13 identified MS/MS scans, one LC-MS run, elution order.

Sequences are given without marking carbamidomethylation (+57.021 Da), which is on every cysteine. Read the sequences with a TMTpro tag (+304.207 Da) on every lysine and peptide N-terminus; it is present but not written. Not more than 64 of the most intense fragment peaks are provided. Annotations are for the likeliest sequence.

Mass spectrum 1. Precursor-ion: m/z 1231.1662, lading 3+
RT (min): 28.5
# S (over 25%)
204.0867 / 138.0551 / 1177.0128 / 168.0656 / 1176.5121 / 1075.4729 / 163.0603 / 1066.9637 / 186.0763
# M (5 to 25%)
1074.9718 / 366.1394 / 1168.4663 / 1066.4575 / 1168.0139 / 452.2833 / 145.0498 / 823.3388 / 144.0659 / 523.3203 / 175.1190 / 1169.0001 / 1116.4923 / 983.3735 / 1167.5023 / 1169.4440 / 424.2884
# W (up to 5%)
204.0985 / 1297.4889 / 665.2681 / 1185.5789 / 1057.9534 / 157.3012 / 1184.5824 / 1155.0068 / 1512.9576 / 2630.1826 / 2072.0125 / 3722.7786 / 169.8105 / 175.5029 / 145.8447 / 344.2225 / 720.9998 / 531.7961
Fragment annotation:
- 138.06: HexNAc fragment
- 144.07: HexNAc fragment
- 168.07: HexNAc-2H2O
- 175.12: y1
- 186.08: HexNAc-H2O
- 204.09: HexNAc
- 366.14: HexHexNAc
- 424.29: a1
- 452.28: b1
- 523.32: b2
- 665.27: y5
- 823.34: y7
- 983.37: y8
- 1074.97: Y0++
- 1075.47: Y0++ isotope
- 1176.51: Y1++
- 1177.01: Y1++ isotope
- 1297.49: y11
Assignment: FAN[+1540.5285]NTEGQCGTCTNDR at M+2 90%
Precursor neutral mass: 3690.477 Da (M+2 peak); Order not shown by the fragments: N3-T5, E6-Q8, G10-T11, C12-D15

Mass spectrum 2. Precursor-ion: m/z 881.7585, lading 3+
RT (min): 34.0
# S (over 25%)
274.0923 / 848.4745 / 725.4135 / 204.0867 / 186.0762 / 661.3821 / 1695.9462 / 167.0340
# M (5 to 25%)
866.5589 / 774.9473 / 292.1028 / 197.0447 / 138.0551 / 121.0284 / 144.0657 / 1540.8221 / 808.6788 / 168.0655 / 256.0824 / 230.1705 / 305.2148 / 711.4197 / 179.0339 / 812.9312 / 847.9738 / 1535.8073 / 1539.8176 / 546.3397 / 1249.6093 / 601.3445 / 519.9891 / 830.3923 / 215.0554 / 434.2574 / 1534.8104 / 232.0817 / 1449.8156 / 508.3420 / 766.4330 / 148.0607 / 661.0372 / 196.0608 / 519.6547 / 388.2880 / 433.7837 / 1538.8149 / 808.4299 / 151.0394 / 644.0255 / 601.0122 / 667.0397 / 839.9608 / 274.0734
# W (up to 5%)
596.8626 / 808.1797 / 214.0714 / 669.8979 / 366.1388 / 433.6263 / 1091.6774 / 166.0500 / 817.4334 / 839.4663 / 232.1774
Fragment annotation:
- 138.06: HexNAc fragment
- 144.07: HexNAc fragment
- 148.06: y1
- 168.07: HexNAc-2H2O
- 186.08: HexNAc-H2O
- 204.09: HexNAc
- 274.09: NeuAc-H2O
- 292.10: NeuAc
- 305.21: cleaved tag
- 366.14: HexHexNAc
- 433.78: b2++
- 434.26: b1
- 546.34: b4++
- 596.86: b5++
- 661.38: b6++
- 725.41: b7++
- 766.43: b8-NH3++
- 774.95: b8++
- 830.39: y7
- 848.47: Y0++
- 866.56: b2
- 1091.68: b4
- 1449.82: b7
- 1695.95: Y0
Assignment: EKPQT[+947.3230]EQVE 90%
Precursor neutral mass: 2642.254 Da; Order not shown by the fragments: P3-Q4

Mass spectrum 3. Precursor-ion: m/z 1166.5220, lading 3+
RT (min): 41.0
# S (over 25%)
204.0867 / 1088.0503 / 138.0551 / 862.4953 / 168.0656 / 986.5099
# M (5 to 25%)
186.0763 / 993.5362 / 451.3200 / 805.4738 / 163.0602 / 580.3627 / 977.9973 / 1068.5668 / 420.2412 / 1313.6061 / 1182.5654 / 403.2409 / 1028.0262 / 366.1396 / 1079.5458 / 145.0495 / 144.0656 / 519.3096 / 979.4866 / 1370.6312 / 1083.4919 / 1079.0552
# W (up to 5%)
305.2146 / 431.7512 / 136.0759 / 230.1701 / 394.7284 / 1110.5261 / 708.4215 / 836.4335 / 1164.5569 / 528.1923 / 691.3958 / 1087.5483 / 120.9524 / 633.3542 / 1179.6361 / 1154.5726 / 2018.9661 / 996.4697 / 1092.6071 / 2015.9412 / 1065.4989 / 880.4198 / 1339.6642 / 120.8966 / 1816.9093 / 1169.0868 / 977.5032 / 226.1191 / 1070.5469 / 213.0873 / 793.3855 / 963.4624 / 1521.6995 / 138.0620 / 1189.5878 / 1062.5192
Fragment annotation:
- 138.06: HexNAc fragment
- 144.07: HexNAc fragment
- 168.07: HexNAc-2H2O
- 186.08: HexNAc-H2O
- 204.09: HexNAc
- 226.12: internal-PQ
- 305.21: cleaved tag
- 366.14: HexHexNAc
- 394.73: y4-NH3++
- 403.24: y4++
- 420.24: b1
- 431.75: y5++
- 451.32: y1
- 519.31: b2
- 528.19: Hex2HexNAc
- 580.36: y2
- 633.35: b3
- 691.40: y3-NH3
- 708.42: y3
- 793.39: b4
- 805.47: y4
- 862.50: y5
- 880.42: b5
- 979.49: b6
- 986.51: Y0++
- 993.54: y6
- 1088.05: Y1++
- 1092.61: y7
- 1110.53: b7
- 1179.64: y8
- 1189.59: Y2++
- 1339.66: y9
- 1521.70: b11
Assignment: DVNCSVMGPQEK with an N-glycan of about 1525 Da, composition not settled, taking the precursor as the M+1 isotope peak 90%
Precursor neutral mass: 3496.544 Da

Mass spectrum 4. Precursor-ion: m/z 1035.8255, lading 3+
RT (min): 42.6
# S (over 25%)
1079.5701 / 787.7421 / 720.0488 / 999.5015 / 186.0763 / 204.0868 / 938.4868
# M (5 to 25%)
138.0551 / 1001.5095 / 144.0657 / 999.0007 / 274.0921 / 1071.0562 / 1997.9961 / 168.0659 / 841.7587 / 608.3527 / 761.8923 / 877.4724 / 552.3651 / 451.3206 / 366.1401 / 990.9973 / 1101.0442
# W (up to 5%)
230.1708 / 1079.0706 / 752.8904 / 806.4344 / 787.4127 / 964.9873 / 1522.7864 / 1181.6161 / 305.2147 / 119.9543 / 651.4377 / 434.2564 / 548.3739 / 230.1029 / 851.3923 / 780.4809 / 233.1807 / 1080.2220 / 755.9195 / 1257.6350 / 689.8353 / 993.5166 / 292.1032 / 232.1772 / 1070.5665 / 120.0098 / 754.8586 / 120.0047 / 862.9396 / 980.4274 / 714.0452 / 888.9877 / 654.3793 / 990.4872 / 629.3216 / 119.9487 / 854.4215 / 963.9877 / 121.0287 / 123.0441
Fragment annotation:
- 138.06: HexNAc fragment
- 144.07: HexNAc fragment
- 168.07: HexNAc-2H2O
- 186.08: HexNAc-H2O
- 204.09: HexNAc
- 274.09: NeuAc-H2O
- 292.10: NeuAc
- 305.21: cleaved tag
- 366.14: HexHexNAc
- 434.26: b1
- 451.32: y1
- 552.37: y2
- 651.44: y3
- 654.38: y8++
- 689.84: b8++
- 720.05: Y0+++
- 780.48: y4
- 787.74: Y1+++
- 851.39: b4
- 854.42: b11++
- 862.94: y11++
- 980.43: b5
- 1079.57: Y0++
Assignment: EQCEERIEEVT[+947.3230]K 90%
Precursor neutral mass: 3104.455 Da; Order not shown by the fragments: Q2-E4, R6-E8

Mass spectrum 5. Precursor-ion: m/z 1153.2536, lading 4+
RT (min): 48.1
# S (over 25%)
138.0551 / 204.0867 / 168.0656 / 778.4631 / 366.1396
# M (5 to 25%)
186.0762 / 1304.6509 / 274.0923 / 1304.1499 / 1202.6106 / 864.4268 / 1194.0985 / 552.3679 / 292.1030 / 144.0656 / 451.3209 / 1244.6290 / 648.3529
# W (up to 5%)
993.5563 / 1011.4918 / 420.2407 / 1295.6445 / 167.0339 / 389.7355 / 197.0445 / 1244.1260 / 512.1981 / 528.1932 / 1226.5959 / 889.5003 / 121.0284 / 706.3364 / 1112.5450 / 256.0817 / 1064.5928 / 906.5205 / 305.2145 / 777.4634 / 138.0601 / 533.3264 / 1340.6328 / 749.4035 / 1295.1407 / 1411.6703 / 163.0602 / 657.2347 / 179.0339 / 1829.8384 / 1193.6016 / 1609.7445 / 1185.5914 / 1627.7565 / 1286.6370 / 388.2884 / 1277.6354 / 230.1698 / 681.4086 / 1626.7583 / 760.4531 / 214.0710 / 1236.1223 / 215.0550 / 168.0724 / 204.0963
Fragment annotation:
- 138.06: HexNAc fragment
- 144.07: HexNAc fragment
- 168.07: HexNAc-2H2O
- 186.08: HexNAc-H2O
- 204.09: HexNAc
- 274.09: NeuAc-H2O
- 292.10: NeuAc
- 305.21: cleaved tag
- 366.14: HexHexNAc
- 389.74: y4++
- 420.24: b1
- 451.32: y1
- 512.20: HexHexNAcFuc
- 528.19: Hex2HexNAc
- 533.33: b2
- 552.37: y2
- 648.35: b3
- 657.23: HexHexNAcNeuAc
- 681.41: y3
- 749.40: b4
- 760.45: y4-H2O
- 778.46: y4
- 864.43: b5
- 889.50: y5-NH3
- 906.52: y5
- 993.56: y6
- 1011.49: b6
- 1064.59: y7
- 1112.55: b7
- 1202.61: Y0++
- 1226.60: b8
- 1304.15: Y1++
- 1304.65: Y1++ isotope
- 1340.63: b9
- 1411.67: b10
- 1609.74: b12-NH3
- 1626.76: b12
- 1627.76: b12 isotope
Assignment: DLDTDFTNNASQPETK with an N-glycan of about 2206 Da, composition not settled 90%
Precursor neutral mass: 4608.985 Da

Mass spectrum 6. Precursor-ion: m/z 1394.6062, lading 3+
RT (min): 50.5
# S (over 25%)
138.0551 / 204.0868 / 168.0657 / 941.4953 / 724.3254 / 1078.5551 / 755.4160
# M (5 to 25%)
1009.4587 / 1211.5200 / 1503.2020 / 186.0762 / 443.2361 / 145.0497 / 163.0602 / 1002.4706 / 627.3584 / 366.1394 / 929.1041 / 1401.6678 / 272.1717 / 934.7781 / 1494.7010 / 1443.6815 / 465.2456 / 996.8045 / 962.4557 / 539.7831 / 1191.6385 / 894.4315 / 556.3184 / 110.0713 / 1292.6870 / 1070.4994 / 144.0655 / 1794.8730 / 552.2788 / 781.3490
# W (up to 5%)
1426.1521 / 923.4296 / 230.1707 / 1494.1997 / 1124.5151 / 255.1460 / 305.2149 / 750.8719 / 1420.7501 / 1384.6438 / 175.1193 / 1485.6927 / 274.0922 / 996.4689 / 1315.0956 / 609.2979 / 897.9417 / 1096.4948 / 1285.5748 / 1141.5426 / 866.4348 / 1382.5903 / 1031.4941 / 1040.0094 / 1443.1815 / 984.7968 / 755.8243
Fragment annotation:
- 110.07: H immonium
- 138.06: HexNAc fragment
- 144.07: HexNAc fragment
- 168.07: HexNAc-2H2O
- 175.12: y1
- 186.08: HexNAc-H2O
- 204.09: HexNAc
- 255.15: y2-NH3
- 272.17: y2
- 305.21: cleaved tag
- 366.14: HexHexNAc
- 443.24: y4
- 465.25: b1
- 539.78: y9++
- 552.28: b2
- 556.32: y5
- 609.30: b3
- 627.36: y6
- 724.33: b4
- 755.42: y7
- 781.35: b5
- 866.43: a6
- 894.43: b6
- 934.78: Y0+++
- 941.50: y8
- 1009.46: b7
- 1031.49: y19-NH3++
- 1040.01: y19++
- 1078.56: y9
- 1096.49: b8
- 1191.64: y10
- 1211.52: b9
- 1292.69: y11
- 1382.59: b11
- 1401.67: Y0++
- 1420.75: y12
- 1503.20: Y1++
Assignment: CSGDGLDSDGN[+1378.4757]QTLHWQAIGNPR at M+1 90%
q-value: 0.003; Precursor neutral mass: 4180.797 Da (M+1 peak); Order not shown by the fragments: G10-N11, G20-N21

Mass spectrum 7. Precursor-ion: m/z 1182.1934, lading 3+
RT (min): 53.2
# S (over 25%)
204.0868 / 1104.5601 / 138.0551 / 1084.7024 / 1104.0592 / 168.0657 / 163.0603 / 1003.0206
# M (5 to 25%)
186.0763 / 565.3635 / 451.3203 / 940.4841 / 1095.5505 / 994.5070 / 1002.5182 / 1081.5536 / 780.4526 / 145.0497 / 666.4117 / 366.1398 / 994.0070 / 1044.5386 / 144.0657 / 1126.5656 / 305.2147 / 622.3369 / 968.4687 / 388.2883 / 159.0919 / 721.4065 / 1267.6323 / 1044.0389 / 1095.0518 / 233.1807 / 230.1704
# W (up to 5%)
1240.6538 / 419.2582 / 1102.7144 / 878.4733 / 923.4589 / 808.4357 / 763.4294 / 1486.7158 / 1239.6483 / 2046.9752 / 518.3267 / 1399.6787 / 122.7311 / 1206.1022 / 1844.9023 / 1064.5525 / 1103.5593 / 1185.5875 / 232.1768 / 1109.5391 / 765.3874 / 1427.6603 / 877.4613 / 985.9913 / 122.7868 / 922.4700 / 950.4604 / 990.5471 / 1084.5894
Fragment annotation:
- 138.06: HexNAc fragment
- 144.07: HexNAc fragment
- 159.09: W immonium
- 168.07: HexNAc-2H2O
- 186.08: HexNAc-H2O
- 204.09: HexNAc
- 305.21: cleaved tag
- 366.14: HexHexNAc
- 419.26: b1
- 451.32: y1
- 518.33: b2
- 565.36: y2
- 666.41: y3
- 763.43: y4-NH3
- 765.39: b4
- 780.45: y4
- 878.47: b5
- 922.47: y5-H2O
- 923.46: y5-NH3
- 940.48: y5
- 1002.52: Y0++
- 1003.02: Y0++ isotope
- 1064.55: b6
- 1104.06: Y1++
- 1104.56: Y1++ isotope
- 1109.54: y6-NH3
- 1126.57: y6
- 1239.65: y7
- 1240.65: y7 isotope
- 1399.68: y8
- 1486.72: y9
Assignment: N[+1540.5285]VSCLWCNTNK 90%
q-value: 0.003; Precursor neutral mass: 3543.558 Da; Order not shown by the fragments: none

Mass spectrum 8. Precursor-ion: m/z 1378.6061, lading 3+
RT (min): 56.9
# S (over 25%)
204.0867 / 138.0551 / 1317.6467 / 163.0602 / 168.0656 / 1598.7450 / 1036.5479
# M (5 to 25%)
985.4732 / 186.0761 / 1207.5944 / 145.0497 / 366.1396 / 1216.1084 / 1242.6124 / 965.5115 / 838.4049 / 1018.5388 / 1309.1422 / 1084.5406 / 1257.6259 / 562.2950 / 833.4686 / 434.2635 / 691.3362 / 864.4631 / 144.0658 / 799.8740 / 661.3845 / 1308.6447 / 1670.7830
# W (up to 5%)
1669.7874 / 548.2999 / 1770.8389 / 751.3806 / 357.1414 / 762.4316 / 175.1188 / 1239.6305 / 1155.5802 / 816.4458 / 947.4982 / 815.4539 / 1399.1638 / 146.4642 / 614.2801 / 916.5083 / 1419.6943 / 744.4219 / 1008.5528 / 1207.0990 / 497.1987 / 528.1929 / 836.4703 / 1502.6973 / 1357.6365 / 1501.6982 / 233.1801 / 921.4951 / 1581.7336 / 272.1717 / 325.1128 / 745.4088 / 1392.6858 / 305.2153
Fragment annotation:
- 138.06: HexNAc fragment
- 144.07: HexNAc fragment
- 168.07: HexNAc-2H2O
- 175.12: y1
- 186.08: HexNAc-H2O
- 204.09: HexNAc
- 305.22: cleaved tag
- 357.14: internal-PGSD
- 366.14: HexHexNAc
- 528.19: Hex2HexNAc
- 548.30: b2
- 562.30: y5
- 661.38: b3
- 691.34: y6
- 744.42: b4-H2O
- 745.41: b4-NH3
- 762.43: b4
- 799.87: y15++
- 815.45: b5-H2O
- 816.45: b5-NH3
- 833.47: b5
- 838.40: y7
- 985.47: y8
- 1084.54: y9
- 1155.58: y10
- 1216.11: Y0++
- 1242.61: y11
- 1317.65: Y1++
- 1357.64: y12
- 1501.70: y14
- 1502.70: y14 isotope
- 1598.75: y15
- 1669.79: y16
- 1670.78: y16 isotope
- 1770.84: y17
Assignment: EN[+1702.5813]LTAPGSDSAVFFEQGTTR 90%
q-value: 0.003; Precursor neutral mass: 4132.796 Da; Order not shown by the fragments: E1-N2, G7-S8, Q16-T19

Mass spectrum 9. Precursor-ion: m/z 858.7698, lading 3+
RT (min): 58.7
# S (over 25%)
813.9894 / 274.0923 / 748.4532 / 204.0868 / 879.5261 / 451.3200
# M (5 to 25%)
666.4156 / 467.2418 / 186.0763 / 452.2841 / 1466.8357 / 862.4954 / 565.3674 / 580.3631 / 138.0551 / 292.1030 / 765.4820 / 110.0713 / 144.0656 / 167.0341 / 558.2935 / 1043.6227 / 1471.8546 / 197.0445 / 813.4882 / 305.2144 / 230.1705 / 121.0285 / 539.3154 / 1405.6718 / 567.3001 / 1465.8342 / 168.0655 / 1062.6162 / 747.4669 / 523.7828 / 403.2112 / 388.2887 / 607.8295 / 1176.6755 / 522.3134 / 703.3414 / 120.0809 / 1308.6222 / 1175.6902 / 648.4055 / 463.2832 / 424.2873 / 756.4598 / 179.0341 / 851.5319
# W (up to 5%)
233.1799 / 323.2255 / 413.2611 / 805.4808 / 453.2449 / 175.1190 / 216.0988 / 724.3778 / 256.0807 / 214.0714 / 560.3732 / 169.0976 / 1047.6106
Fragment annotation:
- 120.08: F immonium
- 138.06: HexNAc fragment
- 144.07: HexNAc fragment
- 168.07: HexNAc-2H2O
- 169.10: internal-PA
- 186.08: HexNAc-H2O
- 204.09: HexNAc
- 274.09: NeuAc-H2O
- 292.10: NeuAc
- 305.21: cleaved tag
- 424.29: a1
- 451.32: y1
- 452.28: b1
- 565.37: b2
- 580.36: y2
- 648.41: b3-H2O
- 666.42: b3
- 747.47: b4-H2O
- 748.45: y4
- 765.48: b4
- 813.99: Y0++
- 851.53: a5
- 862.50: y5
- 879.53: b5
- 1047.61: b7
- 1062.62: y7
- 1175.69: y8
Assignment: FIT[+947.3230]VNPAEK 90%
Precursor neutral mass: 2573.288 Da; Order not shown by the fragments: P6-A7

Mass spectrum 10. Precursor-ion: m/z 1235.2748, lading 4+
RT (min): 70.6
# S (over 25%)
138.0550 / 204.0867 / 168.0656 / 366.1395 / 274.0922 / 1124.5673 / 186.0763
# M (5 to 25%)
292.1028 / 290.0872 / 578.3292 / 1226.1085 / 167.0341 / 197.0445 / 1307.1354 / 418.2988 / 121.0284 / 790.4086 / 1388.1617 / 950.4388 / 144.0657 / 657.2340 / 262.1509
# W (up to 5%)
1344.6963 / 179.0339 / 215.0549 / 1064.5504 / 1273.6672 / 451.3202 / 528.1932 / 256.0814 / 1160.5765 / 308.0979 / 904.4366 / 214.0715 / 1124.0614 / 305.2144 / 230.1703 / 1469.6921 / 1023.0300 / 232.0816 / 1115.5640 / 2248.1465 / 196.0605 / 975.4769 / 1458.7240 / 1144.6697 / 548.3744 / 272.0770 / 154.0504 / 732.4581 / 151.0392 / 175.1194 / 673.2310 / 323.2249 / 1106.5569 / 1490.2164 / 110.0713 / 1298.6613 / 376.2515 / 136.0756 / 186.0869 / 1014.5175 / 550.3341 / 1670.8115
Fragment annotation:
- 138.06: HexNAc fragment
- 144.07: HexNAc fragment
- 168.07: HexNAc-2H2O
- 175.12: y1
- 186.08: HexNAc-H2O
- 204.09: HexNAc
- 262.15: y2
- 290.09: NeuGc-H2O
- 305.21: cleaved tag
- 308.10: NeuGc
- 366.14: HexHexNAc
- 418.30: b1
- 528.19: Hex2HexNAc
- 550.33: a2
- 578.33: b2
- 790.41: b4
- 950.44: b5
- 1023.03: Y0++
- 1124.57: Y1++
- 1160.58: b7
- 1226.11: Y2++
- 1273.67: b8
- 1307.14: Y3++
- 1344.70: b9
- 1388.16: Y4++
- 2248.15: Y1
Assignment: LCPDCPLLAPLNDSR with an N-glycan of about 2893 Da, composition not settled 90%
Precursor neutral mass: 4937.070 Da

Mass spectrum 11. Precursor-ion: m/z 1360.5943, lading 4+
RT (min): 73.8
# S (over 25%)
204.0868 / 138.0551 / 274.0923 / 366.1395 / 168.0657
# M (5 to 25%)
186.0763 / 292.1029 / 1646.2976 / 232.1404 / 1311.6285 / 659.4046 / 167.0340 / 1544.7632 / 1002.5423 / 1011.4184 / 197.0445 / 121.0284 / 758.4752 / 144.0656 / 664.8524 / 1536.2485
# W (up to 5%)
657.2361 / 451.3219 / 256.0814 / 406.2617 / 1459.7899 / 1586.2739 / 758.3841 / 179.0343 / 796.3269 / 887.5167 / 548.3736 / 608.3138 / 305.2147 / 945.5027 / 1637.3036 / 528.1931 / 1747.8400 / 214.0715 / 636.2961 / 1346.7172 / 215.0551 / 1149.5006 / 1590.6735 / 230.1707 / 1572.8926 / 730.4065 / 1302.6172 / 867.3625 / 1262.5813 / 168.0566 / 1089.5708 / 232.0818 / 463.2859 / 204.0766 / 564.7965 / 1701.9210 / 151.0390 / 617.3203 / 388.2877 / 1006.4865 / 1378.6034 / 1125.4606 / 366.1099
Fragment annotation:
- 138.06: HexNAc fragment
- 144.07: HexNAc fragment
- 168.07: HexNAc-2H2O
- 186.08: HexNAc-H2O
- 204.09: HexNAc
- 232.14: y2
- 305.21: cleaved tag
- 366.14: HexHexNAc
- 406.26: b1
- 463.29: b2
- 528.19: Hex2HexNAc
- 636.30: y6
- 659.40: b4
- 758.48: b5
- 796.33: y7
- 867.36: y8
- 887.52: b6
- 1002.54: b7
- 1011.42: y10
- 1089.57: b8
- 1125.46: y11
- 1346.72: b11
- 1459.79: b12
- 1544.76: Y0++
- 1572.89: b13
- 1646.30: Y1++
- 1701.92: b14
- 1747.84: Y2++
Assignment: TGPVVEDSGSLLLEYVNGSACTTSDGR plus an N-glycan near 2351 Da; its composition is open 90%
Precursor neutral mass: 5438.348 Da

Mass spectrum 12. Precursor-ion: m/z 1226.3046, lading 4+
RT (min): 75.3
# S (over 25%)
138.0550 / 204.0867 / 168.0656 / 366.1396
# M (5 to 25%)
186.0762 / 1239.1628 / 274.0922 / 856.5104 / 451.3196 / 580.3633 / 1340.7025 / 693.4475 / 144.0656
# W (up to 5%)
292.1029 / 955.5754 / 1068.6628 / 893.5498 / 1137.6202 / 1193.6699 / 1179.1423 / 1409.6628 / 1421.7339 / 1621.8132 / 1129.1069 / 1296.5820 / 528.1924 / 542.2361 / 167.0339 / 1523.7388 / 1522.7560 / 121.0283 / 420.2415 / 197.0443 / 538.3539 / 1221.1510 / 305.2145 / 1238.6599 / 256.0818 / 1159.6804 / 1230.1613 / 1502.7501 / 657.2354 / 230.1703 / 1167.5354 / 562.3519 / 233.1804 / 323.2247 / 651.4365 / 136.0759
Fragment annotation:
- 136.08: Y immonium
- 138.06: HexNAc fragment
- 144.07: HexNAc fragment
- 168.07: HexNAc-2H2O
- 186.08: HexNAc-H2O
- 204.09: HexNAc
- 274.09: NeuAc-H2O
- 292.10: NeuAc
- 305.21: cleaved tag
- 366.14: HexHexNAc
- 420.24: b1
- 451.32: y1
- 528.19: Hex2HexNAc
- 562.35: y2-H2O
- 580.36: y2
- 657.24: HexHexNAcNeuAc
- 693.45: y3
- 856.51: y4
- 955.58: y5
- 1068.66: y6
- 1137.62: Y0++
- 1239.16: Y1++
- 1340.70: Y2++
- 1421.73: Y3++
- 1502.75: Y4++
Assignment: DNATEEEILVYLEK, glycosylated (about 2628 Da of glycan, composition uncertain) 90%
Precursor neutral mass: 4901.189 Da

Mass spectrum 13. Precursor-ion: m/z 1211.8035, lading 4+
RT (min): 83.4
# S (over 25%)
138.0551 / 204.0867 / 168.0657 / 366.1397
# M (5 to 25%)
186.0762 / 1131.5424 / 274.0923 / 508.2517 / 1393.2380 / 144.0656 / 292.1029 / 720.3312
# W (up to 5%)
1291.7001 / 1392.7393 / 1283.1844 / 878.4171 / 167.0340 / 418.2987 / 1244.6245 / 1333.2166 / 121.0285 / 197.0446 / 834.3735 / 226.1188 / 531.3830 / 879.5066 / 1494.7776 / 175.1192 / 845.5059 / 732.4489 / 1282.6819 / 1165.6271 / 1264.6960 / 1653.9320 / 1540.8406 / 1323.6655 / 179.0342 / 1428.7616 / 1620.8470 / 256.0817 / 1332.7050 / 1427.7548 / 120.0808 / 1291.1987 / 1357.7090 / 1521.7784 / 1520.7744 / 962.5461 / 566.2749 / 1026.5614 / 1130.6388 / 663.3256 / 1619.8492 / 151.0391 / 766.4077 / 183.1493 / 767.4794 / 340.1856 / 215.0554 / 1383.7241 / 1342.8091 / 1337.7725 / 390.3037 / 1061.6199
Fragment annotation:
- 120.08: F immonium
- 138.06: HexNAc fragment
- 144.07: HexNAc fragment
- 168.07: HexNAc-2H2O
- 175.12: y1
- 186.08: HexNAc-H2O
- 204.09: HexNAc
- 226.12: y3++
- 274.09: NeuAc-H2O
- 292.10: NeuAc
- 366.14: HexHexNAc
- 390.30: a1
- 418.30: b1
- 508.25: y4
- 531.38: b2
- 566.27: y10++
- 720.33: y6
- 834.37: y7
- 962.55: b6
- 1061.62: b7
- 1131.54: y10
- 1244.62: y11
- 1291.20: Y0++
- 1291.70: Y0++ isotope
- 1337.77: b9
- 1357.71: y12
- 1392.74: Y1++
- 1393.24: Y1++ isotope
- 1520.77: y13
- 1521.78: y13 isotope
- 1619.85: y14
- 1620.85: y14 isotope
Assignment: LLNTTDVYLLPSLNPDGFER with an N-glycan of about 2263 Da, composition not settled 90%
Precursor neutral mass: 4843.185 Da

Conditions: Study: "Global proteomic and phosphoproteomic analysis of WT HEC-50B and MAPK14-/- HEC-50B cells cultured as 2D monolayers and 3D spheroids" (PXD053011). Organism: Homo sapiens. The study asks how 3D spheroid culture, which mimics malignant peritoneal effusion, changes the proteome and phosphoproteome of high grade endometrial carcinoma cells, and whether the kinase MAPK14 (p38a) is needed for these changes. Wild type and MAPK14 knockout HEC-50B cells were grown as 2D monolayers or 3D spheroids for 12 days in biological triplicate, then TMTpro 16plex labelled and pooled. These runs are the phosphopeptide-enriched fractions of the pooled plex. Recorded for this sample: strain: HEC-50B; material: cells; time: 12 days culture; extract: phosphopeptides (Fe-NTA enrichment); mixed conditions: wild type and MAPK14 knockout, 2D monolayer and 3D spheroid; fraction: 3. enzyme=trypsin. Peptides were fragmented with HCD and the spectra were recorded on Orbitrap Exploris 480.